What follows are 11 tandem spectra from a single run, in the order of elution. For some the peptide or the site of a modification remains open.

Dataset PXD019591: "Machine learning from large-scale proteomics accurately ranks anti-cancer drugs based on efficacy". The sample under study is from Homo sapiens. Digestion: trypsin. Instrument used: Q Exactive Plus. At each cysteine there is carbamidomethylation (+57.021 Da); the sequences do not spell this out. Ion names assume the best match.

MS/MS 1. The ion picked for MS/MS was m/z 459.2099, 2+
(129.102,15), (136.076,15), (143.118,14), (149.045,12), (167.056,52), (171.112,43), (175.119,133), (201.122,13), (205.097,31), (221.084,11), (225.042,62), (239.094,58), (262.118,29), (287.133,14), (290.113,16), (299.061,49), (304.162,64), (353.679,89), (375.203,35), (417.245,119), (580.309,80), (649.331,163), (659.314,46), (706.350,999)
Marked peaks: 175.119 y1 +R | 304.162 y2 +E | 417.245 y3 +I | 580.309 y4 +Y | 171.112 b2 +IG | 287.133 y2-NH3 | 649.331 y5-H3PO4 | 706.350 y6-H3PO4 | 353.679 y6-H3PO4++ | 143.118 a2 | 136.076 Y immonium
Ranking:
* IGS[Phospho]YIER	99%
Molecular formula: C37H61N10O15P
Calculated mass: 916.4055 Da
Mass error: -0.3 ppm
Bonds covered: 5 of 6
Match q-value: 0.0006
Source protein: Mast/stem cell growth factor receptor Kit (KIT, P10721)
Location: 744-750
Precursor neutral mass: 916.405 Da

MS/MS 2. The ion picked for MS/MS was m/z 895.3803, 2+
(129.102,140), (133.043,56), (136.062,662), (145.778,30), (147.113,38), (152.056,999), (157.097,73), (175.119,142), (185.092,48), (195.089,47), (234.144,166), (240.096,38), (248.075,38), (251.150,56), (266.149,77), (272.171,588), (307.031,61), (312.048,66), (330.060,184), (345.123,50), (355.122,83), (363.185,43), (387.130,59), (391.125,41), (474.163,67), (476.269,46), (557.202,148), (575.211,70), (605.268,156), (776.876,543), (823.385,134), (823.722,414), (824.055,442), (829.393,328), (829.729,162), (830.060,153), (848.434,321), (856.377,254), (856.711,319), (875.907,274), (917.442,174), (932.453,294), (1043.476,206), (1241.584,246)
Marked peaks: 147.113 y1 +K | 234.144 y2 +S | 363.185 y3 +E | 476.269 y4 +L | 848.434 y8 | 185.092 b2 +SP | 345.123 b3 +C | 474.163 b4 +E | 575.211 b5 +T | 129.102 y1-H2O | 557.202 b5-H2O | 157.097 a2 | 133.043 C(cam) immonium
Ranking:
* SPCETISS[Phospho]PSSTLESK	80%
* SPCETIS[Phospho]SPSSTLESK	10%
The fragments leave the site open.
Source protein: Protein TANC1 (TANC1, Q9C0D5)
Location: 207-222
Precursor neutral mass: 1788.746 Da

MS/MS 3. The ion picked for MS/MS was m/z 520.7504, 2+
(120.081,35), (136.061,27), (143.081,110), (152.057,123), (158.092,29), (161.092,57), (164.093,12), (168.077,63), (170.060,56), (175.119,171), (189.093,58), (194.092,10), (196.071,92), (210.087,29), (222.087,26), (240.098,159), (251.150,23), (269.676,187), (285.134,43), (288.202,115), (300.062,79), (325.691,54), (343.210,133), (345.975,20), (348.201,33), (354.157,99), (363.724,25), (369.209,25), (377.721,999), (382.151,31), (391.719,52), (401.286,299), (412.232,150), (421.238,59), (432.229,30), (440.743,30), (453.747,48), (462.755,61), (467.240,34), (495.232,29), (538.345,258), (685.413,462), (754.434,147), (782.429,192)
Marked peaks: 175.119 y1 +R | 288.202 y2 +L | 401.286 y3 +L | 538.345 y4 +H | 269.676 y4++ | 685.413 y5 +F | 343.210 y5++ | 158.092 y1-NH3 | 754.434 y6-H3PO4 | 377.721 y6-H3PO4++ | 421.238 y7-H3PO4++ | 161.092 a2 | 251.150 int. HL | 285.134 int. FH | 120.081 F immonium
Ranking:
* TSS[Phospho]FHLLR	95%
Molecular formula: C43H70N13O15P
Calculated mass: 1039.4852 Da
Mass error: +1.0 ppm
Bonds covered: 5 of 7
Source protein: Proline-rich protein 12 (PRR12, Q9ULL5)
Location: 1075-1082
Precursor neutral mass: 1039.486 Da

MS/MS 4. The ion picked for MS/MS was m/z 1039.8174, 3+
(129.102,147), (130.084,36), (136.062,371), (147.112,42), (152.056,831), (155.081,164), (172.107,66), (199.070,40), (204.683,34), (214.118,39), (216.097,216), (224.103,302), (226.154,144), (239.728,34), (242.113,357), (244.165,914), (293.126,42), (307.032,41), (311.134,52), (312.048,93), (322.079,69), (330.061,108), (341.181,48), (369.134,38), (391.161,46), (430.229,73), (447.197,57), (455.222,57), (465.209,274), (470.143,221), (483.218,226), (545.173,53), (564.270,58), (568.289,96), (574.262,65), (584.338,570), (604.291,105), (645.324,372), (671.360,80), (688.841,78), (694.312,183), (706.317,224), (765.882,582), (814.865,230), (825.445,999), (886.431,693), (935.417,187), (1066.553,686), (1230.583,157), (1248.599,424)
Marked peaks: 147.112 y1 +K | 244.165 y2 +P | 584.338 y6 | 825.445 y9 +PGS | 1066.553 y12 +PGS | 694.312 y15++ +PGS[Phospho] | 814.865 y18++ +PGS | 935.417 y21++ +PGS | 216.097 b2 +TN | 430.229 b4 +LT | 645.324 b6 +SQ | 1248.599 b12 | 129.102 y1-H2O | 130.084 y1-NH3 | 226.154 y2-H2O | 568.289 y13-H3PO4++ | 688.841 y16-H3PO4++ | 765.882 y18-H3PO4++ | 886.431 y21-H3PO4++ | 199.070 b2-NH3 | 1230.583 b12-H2O | 155.081 int. PG | 224.103 int. PGS-H2O | 242.113 int. PGS | 322.079 int. PGS[Phospho] | 341.181 int. PGSV | 483.218 int. PGSPGS
Ranking:
* TNLTSQSSTTNLPGSPGSPGS[Phospho]PGSPGSPGSVPK	90%
Molecular formula: C126H206N37O53P
Calculated mass: 3116.4299 Da
Mass error: +0.1 ppm
Bonds covered: 11 of 32
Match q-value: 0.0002
Source protein: Serine/threonine-protein phosphatase 4 regulatory subunit 3A (PPP4R3A, Q6IN85)
Location: 754-786
Precursor neutral mass: 3116.430 Da

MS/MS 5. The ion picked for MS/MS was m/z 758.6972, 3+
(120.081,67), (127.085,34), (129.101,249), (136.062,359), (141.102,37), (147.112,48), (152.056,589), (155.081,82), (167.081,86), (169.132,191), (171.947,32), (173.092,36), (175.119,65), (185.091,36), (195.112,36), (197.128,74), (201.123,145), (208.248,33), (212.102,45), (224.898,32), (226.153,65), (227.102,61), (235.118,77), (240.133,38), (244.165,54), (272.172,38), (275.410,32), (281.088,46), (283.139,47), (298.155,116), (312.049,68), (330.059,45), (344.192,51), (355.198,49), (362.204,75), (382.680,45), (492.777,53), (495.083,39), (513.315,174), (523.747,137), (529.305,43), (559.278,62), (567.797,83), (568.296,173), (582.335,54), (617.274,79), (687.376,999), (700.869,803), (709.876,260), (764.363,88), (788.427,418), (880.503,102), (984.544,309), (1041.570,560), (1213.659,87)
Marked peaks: 175.119 y1 +R | 687.376 y7 | 344.192 y7++ | 788.427 y8 +T | 984.544 y10 +PV | 492.777 y10++ | 1041.570 y11 +G | 1213.659 y13 +TA | 201.123 b2 +LS | 355.198 b4 +PG | 764.363 b9-H3PO4 | 212.102 int. GGP
Ranking:
* LSPGS[Phospho]GGPEAQTAGPVTPASISGR	75%
* LS[Phospho]PGSGGPEAQTAGPVTPASISGR	10%
The fragments leave the site open.
Source protein: Pericentrin (PCNT, O95613)
Location: 2351-2374
Precursor neutral mass: 2273.070 Da

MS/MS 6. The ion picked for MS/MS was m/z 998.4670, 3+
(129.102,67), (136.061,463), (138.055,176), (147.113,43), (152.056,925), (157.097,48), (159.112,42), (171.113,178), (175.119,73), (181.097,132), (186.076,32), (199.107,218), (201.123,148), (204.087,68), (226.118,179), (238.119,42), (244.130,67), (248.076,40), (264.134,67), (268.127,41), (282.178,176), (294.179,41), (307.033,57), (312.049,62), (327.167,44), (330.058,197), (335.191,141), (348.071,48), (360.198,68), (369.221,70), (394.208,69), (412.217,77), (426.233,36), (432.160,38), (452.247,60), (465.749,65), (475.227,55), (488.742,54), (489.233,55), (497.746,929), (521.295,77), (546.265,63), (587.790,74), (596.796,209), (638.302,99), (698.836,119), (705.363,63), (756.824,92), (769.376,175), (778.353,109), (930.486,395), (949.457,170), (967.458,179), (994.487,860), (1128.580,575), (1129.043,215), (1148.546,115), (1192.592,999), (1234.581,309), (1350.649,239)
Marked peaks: 147.113 y1 +K | 335.191 y3 +ST | 521.295 y5 +SV | 769.376 y7 +TM[Oxidation] | 994.487 y9 +PQ | 497.746 y9++ | 1192.592 y11 +PT | 596.796 y11++ | 1350.649 y13 +GT | 201.123 b2 +LS | 967.458 b9 | 129.102 y1-H2O | 930.486 y9-CH4SO | 465.749 y9-CH4SO++ | 488.742 y9-H2O++ | 489.233 y9-NH3++ | 587.790 y11-H2O++ | 282.178 b3-H2O | 426.233 b5-H3PO4 | 949.457 b9-H2O | 475.227 b9-H2O++ | 1234.581 b12-H3PO4 | 756.824 b14-H2O++ | 157.097 int. VG | 171.113 int. LG | 181.097 int. PT-H2O | 199.107 int. PT | 226.118 int. PQ | 244.130 int. SVG | 327.167 int. TPQ
Ranking:
* LSVGS[Phospho]VTSRPST[Phospho]PTLGTPTPQTM[Oxidation]SVSTK	20%
* LSVGS[Phospho]VTS[Phospho]RPSTPTLGTPTPQTM[Oxidation]SVSTK	10%
* LSVGSVT[Phospho]SRPST[Phospho]PTLGTPTPQTM[Oxidation]SVSTK	10%
* LSVGSVTS[Phospho]RPST[Phospho]PTLGTPTPQTM[Oxidation]SVSTK	10%
The fragments leave the site open.
Precursor neutral mass: 2992.379 Da

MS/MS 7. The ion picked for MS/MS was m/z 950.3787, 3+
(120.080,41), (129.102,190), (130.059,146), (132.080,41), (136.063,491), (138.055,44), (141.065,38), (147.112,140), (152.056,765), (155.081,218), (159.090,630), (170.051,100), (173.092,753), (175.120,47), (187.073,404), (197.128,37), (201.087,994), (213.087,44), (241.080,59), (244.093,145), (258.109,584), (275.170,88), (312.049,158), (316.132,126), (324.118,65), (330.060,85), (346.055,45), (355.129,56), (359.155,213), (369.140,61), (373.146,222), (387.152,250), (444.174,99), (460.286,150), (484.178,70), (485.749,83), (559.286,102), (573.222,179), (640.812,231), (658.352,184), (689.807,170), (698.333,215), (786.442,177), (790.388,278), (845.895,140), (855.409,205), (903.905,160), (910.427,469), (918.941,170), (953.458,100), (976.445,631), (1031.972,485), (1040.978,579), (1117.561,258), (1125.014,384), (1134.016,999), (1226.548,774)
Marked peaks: 147.112 y1 +K | 275.170 y2 +Q | 460.286 y4 +GK | 201.087 b2 +AE | 258.109 b3 +G | 387.152 b4 +E | 573.222 b5 +W | 129.102 y1-H2O | 658.352 y6-H3PO4 | 786.442 y7-H3PO4 | 689.807 y11-H3PO4++ | 903.905 y15-H3PO4++ | 369.140 b4-H2O | 173.092 a2 | 359.155 a4 | 444.174 int. DQEA | 120.080 F immonium | 159.090 W immonium
Ranking:
* AEGEWEDQEALDY[Phospho]FSDKES[Phospho]GKQK	55%
* AEGEWEDQEALDYFS[Phospho]DKES[Phospho]GKQK	45%
The fragments leave the site open.
Source protein: Bcl-2-associated transcription factor 1 (BCLAF1, Q9NYF8)
Location: 371-393
Precursor neutral mass: 2848.114 Da

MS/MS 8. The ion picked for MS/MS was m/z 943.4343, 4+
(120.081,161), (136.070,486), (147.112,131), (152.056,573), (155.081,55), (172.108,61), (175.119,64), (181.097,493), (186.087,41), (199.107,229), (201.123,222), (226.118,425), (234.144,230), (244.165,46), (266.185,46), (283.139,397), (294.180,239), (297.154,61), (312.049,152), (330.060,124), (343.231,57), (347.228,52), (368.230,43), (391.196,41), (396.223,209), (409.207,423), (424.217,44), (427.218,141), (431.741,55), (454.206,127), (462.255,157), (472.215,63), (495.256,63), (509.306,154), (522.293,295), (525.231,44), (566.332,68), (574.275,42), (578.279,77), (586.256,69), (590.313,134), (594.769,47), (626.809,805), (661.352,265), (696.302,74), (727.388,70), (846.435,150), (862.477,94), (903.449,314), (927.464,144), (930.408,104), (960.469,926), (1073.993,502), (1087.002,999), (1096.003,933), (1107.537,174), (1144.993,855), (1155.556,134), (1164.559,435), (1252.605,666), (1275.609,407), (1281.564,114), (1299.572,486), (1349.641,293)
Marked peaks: 147.112 y1 +K | 234.144 y2 +S | 347.228 y3 +L | 462.255 y4 +D | 590.313 y5 +Q | 661.352 y6 +A | 846.435 y8 +GQ | 903.449 y9 +G | 960.469 y10 +G | 1107.537 y11 +F | 1164.559 y12 +G | 1349.641 y14 +GQ | 472.215 b7 | 586.256 b9 +GG | 574.275 y12-NH3++ | 454.206 b7-H2O | 696.302 b10-H2O | 930.408 b12-H2O | 1299.572 b16-H3PO4 | 186.087 int. GAG | 283.139 int. PGQ | 297.154 int. PQA | 396.223 int. PQGL | 509.306 int. PQGLL | 566.332 int. PQGLLG | 120.081 F immonium
Ranking:
* ASGAGGAGGQAYS[Phospho]PGQPQGLLGPQAYGQGFGGGQAQDLSK	80%
* ASGAGGAGGQAYSPGQPQGLLGPQAY[Phospho]GQGFGGGQAQDLSK	5%
The fragments leave the site open.
Source protein: Proline-rich protein 12 (PRR12, Q9ULL5)
Location: 432-471
Precursor neutral mass: 3769.708 Da

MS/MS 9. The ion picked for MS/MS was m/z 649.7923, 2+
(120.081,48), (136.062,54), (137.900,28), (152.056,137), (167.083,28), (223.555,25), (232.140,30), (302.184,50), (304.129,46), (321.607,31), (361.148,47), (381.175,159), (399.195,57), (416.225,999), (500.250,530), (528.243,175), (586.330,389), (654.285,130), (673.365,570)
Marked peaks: 232.140 y2 +GR | 416.225 y4 +PS | 586.330 y6 +GL | 673.365 y7 +S | 399.195 y4-NH3 | 381.175 b4-H3PO4 | 528.243 b5-H3PO4 | 120.081 F immonium
Ranking:
* [Gln->pyro-Glu]-QSIS[Phospho]FSGLPSGR	80%
* [Gln->pyro-Glu]-QS[Phospho]ISFSGLPSGR	5%
The fragments leave the site open.
Source protein: mRNA decay activator protein ZFP36 (ZFP36, P26651)
Location: 183-194
Precursor neutral mass: 1297.570 Da

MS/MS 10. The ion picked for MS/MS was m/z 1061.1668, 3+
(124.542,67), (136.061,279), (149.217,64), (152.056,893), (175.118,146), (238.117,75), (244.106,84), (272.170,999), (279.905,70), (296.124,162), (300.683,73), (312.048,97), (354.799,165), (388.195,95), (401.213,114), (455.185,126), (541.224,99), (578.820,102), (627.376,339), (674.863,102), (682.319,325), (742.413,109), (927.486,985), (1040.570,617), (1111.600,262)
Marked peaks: 175.118 y1 +R | 272.170 y2 +P | 401.213 y3 +E | 627.376 y5 +LL | 742.413 y6 +D | 927.486 y8 +GQ | 1040.570 y9 +L | 1111.600 y10 +A | 674.863 y13-H3PO4++ | 244.106 int. GW | 455.185 int. PGQGD
Ranking:
* VTAGWPSEPGQGDLNPES[Phospho]PAALGQDLLEPR	85%
Molecular formula: C135H210N37O50P
Calculated mass: 3180.4765 Da
Mass error: +0.7 ppm
Bonds covered: 8 of 29
Source protein: Ras-responsive element-binding protein 1 (RREB1, Q92766)
Location: 1636-1665
Precursor neutral mass: 3180.479 Da

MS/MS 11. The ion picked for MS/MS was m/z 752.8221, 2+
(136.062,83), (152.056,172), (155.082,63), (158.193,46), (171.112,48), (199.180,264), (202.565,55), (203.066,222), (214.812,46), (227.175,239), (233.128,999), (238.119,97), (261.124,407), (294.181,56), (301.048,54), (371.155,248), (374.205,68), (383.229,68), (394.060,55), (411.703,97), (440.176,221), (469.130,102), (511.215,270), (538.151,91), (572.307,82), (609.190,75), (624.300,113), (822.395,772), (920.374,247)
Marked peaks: 301.048 y2 +S[Phospho]D | 469.130 y4 +PA | 227.175 b2 +LL | 203.066 y2-H3PO4 | 371.155 y4-H3PO4 | 538.151 y5-H3PO4 | 609.190 y6-H3PO4 | 920.374 y9-H3PO4 | 199.180 a2 | 374.205 int. LPY | 383.229 int. PTLA | 572.307 int. PYPTL
Ranking:
* LLPYPTLAS[Phospho]PAS[Phospho]D	95%
Molecular formula: C62H99N13O26P2
Calculated mass: 1503.6299 Da
Mass error: -0.2 ppm
Bonds covered: 3 of 12
Source protein: TCF3 fusion partner (TFPT, P0C1Z6)
Location: 241-253
Precursor neutral mass: 1503.630 Da